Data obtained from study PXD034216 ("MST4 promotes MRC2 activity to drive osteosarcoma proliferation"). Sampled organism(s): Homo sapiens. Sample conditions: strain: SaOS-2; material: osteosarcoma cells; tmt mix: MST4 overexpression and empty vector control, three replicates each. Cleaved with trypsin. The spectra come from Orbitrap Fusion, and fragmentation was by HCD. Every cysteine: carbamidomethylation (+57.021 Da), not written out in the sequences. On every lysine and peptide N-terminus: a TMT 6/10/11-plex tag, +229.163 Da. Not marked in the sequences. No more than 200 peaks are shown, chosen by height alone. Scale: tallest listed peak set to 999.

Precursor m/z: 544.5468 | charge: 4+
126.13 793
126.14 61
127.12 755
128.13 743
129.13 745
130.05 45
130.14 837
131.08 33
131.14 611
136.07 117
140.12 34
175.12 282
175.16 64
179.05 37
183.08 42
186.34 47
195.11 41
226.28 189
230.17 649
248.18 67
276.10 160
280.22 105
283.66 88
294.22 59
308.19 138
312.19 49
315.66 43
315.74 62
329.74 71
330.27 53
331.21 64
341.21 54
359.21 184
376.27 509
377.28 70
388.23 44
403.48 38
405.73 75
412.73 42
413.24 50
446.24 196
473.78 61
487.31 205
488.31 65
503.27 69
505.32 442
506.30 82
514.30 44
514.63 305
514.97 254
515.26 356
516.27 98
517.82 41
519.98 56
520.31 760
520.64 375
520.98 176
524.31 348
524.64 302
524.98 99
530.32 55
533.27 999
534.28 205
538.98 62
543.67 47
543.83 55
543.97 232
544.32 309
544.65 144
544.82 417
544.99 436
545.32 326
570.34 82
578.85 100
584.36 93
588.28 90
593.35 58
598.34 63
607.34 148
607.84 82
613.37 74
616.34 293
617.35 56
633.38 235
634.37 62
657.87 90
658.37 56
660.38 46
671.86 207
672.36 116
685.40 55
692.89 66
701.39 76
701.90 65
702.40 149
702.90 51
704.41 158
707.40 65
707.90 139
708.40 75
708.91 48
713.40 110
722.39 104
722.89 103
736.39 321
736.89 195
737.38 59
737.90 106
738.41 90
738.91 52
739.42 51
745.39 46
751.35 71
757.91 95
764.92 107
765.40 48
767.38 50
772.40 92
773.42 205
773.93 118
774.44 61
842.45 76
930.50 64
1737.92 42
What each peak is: 126.13 is reporter | 127.12 is reporter | 128.13 is reporter | 129.13 is reporter | 130.14 is reporter | 131.14 is reporter | 195.11 is internal-PP | 230.17 is tag ion | 308.19 is y3-H2O^2+ | 331.21 is a1 | 359.21 is b1 | 376.27 is y1 | 377.28 is y1 isotope | 446.24 is b2 | 487.31 is y2-H2O | 488.31 is y2-H2O isotope | 505.32 is y2 | 515.26 is b3-H2O | 533.27 is b3 | 534.28 is b3 isotope | 584.36 is internal-PEK | 598.34 is b7-H2O^2+ | 607.34 is b7^2+ | 607.84 is b7^2+ isotope | 616.34 is y3-NH3 | 617.35 is y3-NH3 isotope | 633.38 is y3 | 634.37 is y3 isotope | 660.38 is y7^2+ | 671.86 is b8^2+ | 672.36 is b8^2+ isotope | 704.41 is y4 | 713.40 is internal-PEKE | 736.39 is b9^2+ | 736.89 is b9^2+ isotope | 745.39 is internal-EKEE | 764.92 is y9-NH3^2+ | 773.42 is y9^2+ | 773.93 is y9^2+ isotope | 842.45 is internal-PEKEE
Likeliest peptide: ESSPPEKEEAQEK
How sure: 0.99
Alternative assignments: -
Mods: only the fixed ones
Chemical formula: C85[13C]12H158N19[15N]3O33
Precursor error: -4.3 ppm
Intensity explained: 54%
Cleavages seen: 11 of 12
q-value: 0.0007
Protein match: DnaJ homolog subfamily C member 16 (DNAJC16, Q9Y2G8)
Location: 567-579
Species: Homo sapiens
Residues the ladder does not order: P5-E6